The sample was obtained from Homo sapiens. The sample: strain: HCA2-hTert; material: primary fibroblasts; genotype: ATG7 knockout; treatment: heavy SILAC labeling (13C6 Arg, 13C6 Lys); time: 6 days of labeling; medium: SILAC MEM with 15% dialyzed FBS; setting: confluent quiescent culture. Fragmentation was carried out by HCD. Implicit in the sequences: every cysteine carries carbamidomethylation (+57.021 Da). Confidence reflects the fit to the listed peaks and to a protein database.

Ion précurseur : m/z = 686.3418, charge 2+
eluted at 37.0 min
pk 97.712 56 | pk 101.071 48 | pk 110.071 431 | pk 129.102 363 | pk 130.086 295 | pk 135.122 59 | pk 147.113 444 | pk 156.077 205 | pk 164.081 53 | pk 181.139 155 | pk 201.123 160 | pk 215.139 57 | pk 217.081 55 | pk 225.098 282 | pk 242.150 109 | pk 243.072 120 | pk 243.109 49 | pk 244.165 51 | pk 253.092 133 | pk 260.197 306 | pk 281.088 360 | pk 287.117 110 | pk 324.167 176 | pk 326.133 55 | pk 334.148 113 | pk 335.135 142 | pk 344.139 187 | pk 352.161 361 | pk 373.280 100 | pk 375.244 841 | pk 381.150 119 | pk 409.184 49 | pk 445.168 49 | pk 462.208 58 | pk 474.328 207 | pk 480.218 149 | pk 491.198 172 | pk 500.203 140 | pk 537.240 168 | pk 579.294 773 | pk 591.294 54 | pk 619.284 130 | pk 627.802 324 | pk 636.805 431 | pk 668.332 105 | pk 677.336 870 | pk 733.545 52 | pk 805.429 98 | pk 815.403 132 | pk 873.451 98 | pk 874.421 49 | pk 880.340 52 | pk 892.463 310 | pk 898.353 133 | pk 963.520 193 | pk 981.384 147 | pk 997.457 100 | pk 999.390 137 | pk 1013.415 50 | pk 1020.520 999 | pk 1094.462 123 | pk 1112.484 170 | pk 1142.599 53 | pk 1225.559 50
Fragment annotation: y1 +K = 147.113; y2 +L = 260.197; y3 +L = 373.280; y4 +T = 474.328; y7 +SED = 805.429; y8 +S = 892.463; y10 +GA = 1020.520; y11^2 +H = 579.294; y12^2 +N(+0.98) = 636.805; b3 +VN(+0.98)H = 352.161; b4 +G = 409.184; b5 +A = 480.218; b9 = 898.353; b10^2 +T = 500.203; b11 +L = 1112.484; b12 +L = 1225.559; y1-H2O = 129.102; y1-NH3 = 130.086; y12-H2O^2 = 627.802; b3-H2O = 334.148; b3-NH3 = 335.135; b5-H2O = 462.208; b9-H2O = 880.340; b10-H2O = 981.384; b10-H2O^2 = 491.198; a3 = 324.167; parent-H2O^2 = 677.336; int. TL = 215.139; int. SE = 217.081; int. N(+0.98)H-CO = 225.098; int. N(+0.98)H = 253.092; int. N(+0.98)HGA = 381.150; Imm-H = 110.071
Proposed sequence: VN(+0.98)HGASSEDTLLK 99%
Modifications: deamidation on N2 | Matched intensity: 67% | Protein: Ubiquitin carboxyl-terminal hydrolase isozyme L1 (UCHL1, P09936) | Location: 183-195 | Observed mass: 1370.669 Da | Residues the ladder does not order: S7-D9